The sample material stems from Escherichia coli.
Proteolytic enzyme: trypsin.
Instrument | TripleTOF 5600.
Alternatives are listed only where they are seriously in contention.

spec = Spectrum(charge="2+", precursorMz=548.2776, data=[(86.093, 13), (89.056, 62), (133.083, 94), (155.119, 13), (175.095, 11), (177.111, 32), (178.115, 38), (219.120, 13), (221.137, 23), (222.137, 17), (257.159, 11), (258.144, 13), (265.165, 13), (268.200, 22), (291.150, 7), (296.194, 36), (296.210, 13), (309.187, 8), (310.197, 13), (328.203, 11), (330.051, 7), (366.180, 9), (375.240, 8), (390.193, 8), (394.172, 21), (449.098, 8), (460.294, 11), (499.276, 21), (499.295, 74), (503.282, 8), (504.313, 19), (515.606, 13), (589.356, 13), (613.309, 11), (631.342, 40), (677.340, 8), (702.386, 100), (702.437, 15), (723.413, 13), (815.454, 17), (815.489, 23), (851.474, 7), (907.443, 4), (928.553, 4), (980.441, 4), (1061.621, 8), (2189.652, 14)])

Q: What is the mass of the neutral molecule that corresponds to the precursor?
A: The calculation (m/z − 1.00728) × 2 returns 1094.541 Da.

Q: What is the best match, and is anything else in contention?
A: S(+79.97)LLAQLDQK 0.99

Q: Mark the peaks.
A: 257.159 (y2-H2O); 258.144 (y2-NH3); 296.194 (b3-H3PO4); 366.180 (a3); 390.193 (y3); 394.172 (b3); 499.295 (precursor-H3PO4++); 503.282 (y4); 631.342 (y5); 702.386 (y6); 723.413 (b7-H3PO4); 815.454 (y7); 851.474 (b8-H3PO4); 928.553 (y8)

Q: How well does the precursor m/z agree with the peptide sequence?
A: Calc. m/z 548.2759, error +3.1 ppm.